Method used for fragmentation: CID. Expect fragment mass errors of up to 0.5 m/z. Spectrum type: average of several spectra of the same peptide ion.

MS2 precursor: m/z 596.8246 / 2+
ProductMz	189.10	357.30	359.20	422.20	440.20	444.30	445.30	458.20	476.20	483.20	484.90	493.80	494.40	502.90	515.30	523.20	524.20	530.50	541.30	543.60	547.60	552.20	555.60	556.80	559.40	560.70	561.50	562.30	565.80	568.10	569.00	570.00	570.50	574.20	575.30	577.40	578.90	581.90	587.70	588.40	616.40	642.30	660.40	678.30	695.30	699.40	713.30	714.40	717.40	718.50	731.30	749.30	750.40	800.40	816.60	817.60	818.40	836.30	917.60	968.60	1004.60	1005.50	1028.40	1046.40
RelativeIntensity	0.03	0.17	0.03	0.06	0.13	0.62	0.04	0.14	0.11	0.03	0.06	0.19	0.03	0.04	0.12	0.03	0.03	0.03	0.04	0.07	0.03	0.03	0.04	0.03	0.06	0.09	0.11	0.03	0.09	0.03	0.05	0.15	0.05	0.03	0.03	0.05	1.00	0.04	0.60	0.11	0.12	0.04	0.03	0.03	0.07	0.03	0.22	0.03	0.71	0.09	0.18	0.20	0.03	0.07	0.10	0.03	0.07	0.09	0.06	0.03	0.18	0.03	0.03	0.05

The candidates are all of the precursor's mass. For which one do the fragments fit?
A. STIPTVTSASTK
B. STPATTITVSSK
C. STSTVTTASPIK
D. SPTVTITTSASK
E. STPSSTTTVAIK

C, that is, STSTVTTASPIK. In terms of matched b and y ions, the counts are 4 for A, 8 for B, 17 for C, 1 for D and 5 for E.

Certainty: 99%
Peak annotations: y7+ = 717.40; y4+ = 444.30; precursor-H2O++ = 587.70; b8+ = 749.30; y10-H2O++ = 493.80; y10+ = 1004.60; b8-H2O+ = 731.30; y3+ = 357.30; b5-H2O+ = 458.20; y6+ = 616.40; y5+ = 515.30; b5+ = 476.20; y8+ = 816.60; y7+ M+1 = 718.50; b9+ = 836.30; b9-H2O+ = 818.40; y9+ = 917.60; b11+ = 1046.40; b6+ = 577.40; y4+ M+1 = 445.30; y10++ = 502.90; b8+ M+1 = 750.40; y10+ M+1 = 1005.50; b7-H2O+ = 660.40; y8+ M+1 = 817.60; b7+ = 678.30; y7-H2O+ = 699.40; b2+ = 189.10